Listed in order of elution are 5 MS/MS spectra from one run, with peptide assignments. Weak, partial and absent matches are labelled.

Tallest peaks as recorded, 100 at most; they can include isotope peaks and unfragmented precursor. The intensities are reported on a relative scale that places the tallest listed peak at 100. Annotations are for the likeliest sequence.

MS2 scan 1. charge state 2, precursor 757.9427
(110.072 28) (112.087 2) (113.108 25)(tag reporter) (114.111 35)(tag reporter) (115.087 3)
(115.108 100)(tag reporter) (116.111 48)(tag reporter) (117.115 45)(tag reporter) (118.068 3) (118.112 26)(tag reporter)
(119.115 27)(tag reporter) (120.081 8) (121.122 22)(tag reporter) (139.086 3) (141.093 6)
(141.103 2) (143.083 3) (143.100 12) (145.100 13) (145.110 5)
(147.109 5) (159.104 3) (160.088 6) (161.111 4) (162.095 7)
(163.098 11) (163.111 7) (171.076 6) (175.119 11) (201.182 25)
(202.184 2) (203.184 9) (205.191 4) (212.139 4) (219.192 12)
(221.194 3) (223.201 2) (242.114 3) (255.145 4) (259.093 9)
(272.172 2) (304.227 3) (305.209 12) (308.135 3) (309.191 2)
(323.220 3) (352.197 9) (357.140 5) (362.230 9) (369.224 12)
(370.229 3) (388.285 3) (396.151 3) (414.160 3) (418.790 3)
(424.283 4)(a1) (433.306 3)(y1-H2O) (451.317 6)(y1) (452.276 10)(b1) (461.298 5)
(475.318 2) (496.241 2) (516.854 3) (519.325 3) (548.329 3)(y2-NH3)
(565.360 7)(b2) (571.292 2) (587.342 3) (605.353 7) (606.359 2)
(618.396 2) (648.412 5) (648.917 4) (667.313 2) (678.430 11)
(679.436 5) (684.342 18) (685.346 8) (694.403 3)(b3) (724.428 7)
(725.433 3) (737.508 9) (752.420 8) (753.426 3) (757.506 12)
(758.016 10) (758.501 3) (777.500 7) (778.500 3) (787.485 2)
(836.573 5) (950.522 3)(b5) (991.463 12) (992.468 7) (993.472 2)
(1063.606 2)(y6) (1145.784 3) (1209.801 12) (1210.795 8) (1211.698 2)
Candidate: [iTRAQ8plex]-FLEQQNK[iTRAQ8plex]
Match confidence: 60%

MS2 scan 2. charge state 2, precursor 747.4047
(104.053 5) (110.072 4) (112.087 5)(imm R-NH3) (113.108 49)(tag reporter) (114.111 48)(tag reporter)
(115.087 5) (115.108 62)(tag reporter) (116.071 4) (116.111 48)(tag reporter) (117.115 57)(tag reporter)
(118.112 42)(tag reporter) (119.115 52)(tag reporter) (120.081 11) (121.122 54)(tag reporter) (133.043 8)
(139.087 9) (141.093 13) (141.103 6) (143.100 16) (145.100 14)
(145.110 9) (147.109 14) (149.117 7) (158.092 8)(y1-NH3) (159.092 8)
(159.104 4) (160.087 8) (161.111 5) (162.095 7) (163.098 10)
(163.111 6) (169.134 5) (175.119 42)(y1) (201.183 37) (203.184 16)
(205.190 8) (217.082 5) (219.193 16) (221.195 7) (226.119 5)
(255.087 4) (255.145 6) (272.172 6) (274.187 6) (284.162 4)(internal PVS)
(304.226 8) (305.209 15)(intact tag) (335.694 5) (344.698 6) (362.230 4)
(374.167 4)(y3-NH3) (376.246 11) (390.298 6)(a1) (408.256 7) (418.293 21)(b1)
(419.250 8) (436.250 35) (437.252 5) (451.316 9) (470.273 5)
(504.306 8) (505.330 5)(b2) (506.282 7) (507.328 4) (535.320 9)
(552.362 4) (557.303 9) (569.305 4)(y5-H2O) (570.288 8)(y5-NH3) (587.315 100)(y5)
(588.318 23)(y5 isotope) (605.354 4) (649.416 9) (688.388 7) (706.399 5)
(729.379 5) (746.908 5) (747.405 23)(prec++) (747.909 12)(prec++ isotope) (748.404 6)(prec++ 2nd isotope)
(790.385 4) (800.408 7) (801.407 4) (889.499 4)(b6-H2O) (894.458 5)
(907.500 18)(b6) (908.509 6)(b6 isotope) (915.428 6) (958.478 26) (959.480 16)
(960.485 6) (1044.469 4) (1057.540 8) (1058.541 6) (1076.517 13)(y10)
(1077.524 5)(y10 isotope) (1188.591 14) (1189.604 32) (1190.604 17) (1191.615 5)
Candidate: [iTRAQ8plex]-LSSLSDPVSER
Match confidence: 99%
Mods: an iTRAQ 8-plex tag on the N-terminus

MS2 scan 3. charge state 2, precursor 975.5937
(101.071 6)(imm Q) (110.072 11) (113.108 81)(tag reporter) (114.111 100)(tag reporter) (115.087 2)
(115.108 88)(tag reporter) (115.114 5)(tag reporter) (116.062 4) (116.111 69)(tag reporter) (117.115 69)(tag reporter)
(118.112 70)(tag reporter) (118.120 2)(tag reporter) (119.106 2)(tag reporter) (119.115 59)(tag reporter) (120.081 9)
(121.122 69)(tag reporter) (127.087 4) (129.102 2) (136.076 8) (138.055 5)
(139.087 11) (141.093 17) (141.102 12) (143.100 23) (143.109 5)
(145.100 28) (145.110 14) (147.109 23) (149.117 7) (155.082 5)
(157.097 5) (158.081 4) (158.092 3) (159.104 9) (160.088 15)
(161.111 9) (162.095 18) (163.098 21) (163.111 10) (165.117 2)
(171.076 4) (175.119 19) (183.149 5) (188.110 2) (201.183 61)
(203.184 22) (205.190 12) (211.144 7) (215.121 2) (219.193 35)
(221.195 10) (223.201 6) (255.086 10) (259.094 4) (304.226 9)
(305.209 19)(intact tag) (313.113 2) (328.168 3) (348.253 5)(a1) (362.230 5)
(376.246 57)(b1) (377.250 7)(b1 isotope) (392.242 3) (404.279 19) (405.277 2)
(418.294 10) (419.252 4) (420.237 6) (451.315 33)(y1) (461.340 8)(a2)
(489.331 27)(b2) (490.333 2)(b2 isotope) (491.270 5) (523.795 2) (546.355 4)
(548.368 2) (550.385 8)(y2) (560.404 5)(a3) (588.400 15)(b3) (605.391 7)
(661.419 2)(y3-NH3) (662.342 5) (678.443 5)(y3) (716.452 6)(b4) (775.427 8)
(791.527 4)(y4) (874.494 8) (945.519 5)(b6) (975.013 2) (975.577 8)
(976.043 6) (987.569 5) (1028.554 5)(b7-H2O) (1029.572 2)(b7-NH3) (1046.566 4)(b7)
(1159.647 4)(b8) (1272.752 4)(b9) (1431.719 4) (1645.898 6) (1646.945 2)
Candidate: [iTRAQ8plex]-ALVQNDTLLQVK[iTRAQ8plex]
Match confidence: 99%
Mods: an iTRAQ 8-plex tag on the N-terminus and an iTRAQ 8-plex tag on K12

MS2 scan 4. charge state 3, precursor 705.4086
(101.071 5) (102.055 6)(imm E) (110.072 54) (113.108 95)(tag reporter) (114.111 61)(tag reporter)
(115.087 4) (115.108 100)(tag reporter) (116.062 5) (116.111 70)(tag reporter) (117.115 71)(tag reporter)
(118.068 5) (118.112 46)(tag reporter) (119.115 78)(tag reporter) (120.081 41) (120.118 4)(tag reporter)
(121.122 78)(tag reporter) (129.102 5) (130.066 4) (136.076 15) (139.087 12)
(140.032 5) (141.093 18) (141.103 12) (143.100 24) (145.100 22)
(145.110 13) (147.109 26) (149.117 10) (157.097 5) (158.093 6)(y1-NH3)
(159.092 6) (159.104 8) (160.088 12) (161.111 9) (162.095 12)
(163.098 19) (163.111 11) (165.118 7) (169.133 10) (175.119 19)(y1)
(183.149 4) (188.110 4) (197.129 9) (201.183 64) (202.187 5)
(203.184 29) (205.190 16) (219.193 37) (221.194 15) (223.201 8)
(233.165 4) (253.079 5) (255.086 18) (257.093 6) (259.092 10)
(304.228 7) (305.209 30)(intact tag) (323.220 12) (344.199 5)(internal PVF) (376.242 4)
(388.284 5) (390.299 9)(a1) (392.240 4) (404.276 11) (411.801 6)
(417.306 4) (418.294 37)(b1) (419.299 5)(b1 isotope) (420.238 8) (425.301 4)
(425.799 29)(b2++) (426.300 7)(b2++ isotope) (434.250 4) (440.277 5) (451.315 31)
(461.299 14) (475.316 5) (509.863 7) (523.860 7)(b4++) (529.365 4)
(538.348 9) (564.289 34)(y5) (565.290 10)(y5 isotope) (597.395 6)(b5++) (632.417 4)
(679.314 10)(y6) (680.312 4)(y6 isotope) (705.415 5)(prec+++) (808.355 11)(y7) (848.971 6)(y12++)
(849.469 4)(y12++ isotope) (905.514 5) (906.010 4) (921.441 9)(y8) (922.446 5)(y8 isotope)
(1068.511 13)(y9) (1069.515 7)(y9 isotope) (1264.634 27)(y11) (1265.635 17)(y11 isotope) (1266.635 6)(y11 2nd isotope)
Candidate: [iTRAQ8plex]-IK[iTRAQ8plex]PVFIEDANFGR
Match confidence: 99%
Mods: an iTRAQ 8-plex tag on the N-terminus and an iTRAQ 8-plex tag on K2

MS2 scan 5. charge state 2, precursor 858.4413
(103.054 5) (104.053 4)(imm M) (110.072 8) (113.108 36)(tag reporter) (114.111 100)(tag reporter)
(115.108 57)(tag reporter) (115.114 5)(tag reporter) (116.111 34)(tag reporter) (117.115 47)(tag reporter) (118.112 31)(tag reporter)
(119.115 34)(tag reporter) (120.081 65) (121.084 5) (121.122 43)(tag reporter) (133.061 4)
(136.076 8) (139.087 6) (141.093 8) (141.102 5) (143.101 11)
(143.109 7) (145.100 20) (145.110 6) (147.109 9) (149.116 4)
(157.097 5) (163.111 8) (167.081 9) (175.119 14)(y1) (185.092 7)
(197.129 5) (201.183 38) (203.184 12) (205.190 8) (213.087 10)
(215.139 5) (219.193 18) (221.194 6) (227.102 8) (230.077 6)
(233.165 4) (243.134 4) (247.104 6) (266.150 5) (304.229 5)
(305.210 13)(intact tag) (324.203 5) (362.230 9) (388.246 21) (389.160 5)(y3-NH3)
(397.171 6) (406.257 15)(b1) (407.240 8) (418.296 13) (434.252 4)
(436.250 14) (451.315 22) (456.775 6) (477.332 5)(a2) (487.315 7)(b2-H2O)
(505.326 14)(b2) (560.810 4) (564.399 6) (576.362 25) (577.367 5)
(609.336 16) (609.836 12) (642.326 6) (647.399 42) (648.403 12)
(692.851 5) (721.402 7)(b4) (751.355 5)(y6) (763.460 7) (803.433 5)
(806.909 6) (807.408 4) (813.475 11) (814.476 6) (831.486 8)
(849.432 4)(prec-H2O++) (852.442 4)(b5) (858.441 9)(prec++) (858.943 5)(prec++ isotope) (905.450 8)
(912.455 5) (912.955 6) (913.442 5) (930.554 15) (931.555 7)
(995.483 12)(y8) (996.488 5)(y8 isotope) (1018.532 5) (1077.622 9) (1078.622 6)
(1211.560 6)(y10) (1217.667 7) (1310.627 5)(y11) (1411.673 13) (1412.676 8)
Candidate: [iTRAQ8plex]-TVTDMLMTIC[Carbamidomethyl]AR
Match confidence: 99%
Mods: an iTRAQ 8-plex tag on the N-terminus and carbamidomethylation on C10

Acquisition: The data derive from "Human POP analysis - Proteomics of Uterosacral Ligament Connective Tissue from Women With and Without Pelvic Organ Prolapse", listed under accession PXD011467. The biological material was derived from Homo sapiens. Conditions of this sample: material: uterosacral ligament connective tissue. The proteins underwent trypsin digestion. Data were collected on Q Exactive.